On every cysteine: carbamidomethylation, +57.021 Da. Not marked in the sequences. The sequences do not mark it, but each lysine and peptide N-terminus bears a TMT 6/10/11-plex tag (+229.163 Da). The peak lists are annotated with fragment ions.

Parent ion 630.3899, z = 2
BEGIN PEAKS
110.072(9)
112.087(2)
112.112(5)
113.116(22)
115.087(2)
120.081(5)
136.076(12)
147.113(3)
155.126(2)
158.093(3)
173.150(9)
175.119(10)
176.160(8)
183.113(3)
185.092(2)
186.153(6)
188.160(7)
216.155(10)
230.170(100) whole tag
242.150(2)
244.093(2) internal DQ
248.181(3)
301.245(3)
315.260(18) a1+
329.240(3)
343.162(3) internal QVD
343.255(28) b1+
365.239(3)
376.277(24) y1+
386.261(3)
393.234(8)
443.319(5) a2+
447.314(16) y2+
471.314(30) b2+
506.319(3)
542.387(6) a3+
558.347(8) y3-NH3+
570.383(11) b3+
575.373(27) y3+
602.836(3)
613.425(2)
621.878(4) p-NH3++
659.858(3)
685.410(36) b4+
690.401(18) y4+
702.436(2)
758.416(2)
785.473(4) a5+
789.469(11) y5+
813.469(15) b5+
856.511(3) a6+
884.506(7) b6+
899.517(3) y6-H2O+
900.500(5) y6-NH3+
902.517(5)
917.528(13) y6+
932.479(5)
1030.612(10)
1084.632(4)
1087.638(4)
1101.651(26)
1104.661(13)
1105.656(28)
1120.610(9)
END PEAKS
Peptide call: LQVDQAK, probability 99%
Modifications: only the fixed ones
Molecular formula: C50[13C]8H100N12[15N]2O16
Monoisotopic mass: 1258.7651 Da
Intensity explained: 60%
Cleavages seen: 6 of 6
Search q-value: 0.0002
Source protein: Phosphate carrier protein, mitochondrial (Mpcp2, Q9XZE4)
Position in protein: 90-96
Organism: Drosophila melanogaster
Observed mass: 1258.765 Da
Order taken from the database: none

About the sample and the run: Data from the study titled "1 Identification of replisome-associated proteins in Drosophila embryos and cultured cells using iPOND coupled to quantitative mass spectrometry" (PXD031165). Organism: Drosophila melanogaster. iPOND (isolation of proteins on nascent DNA) coupled to TMT quantitative proteomics was used to identify replication fork-associated proteins in post-MZT Drosophila embryos and cultured S2 cells. EdU pulse-labelled samples were compared with thymidine chase controls across biological replicates multiplexed in one TMT experiment per system. The protein sample was treated with trypsin for digestion. How were the ions fragmented? By HCD.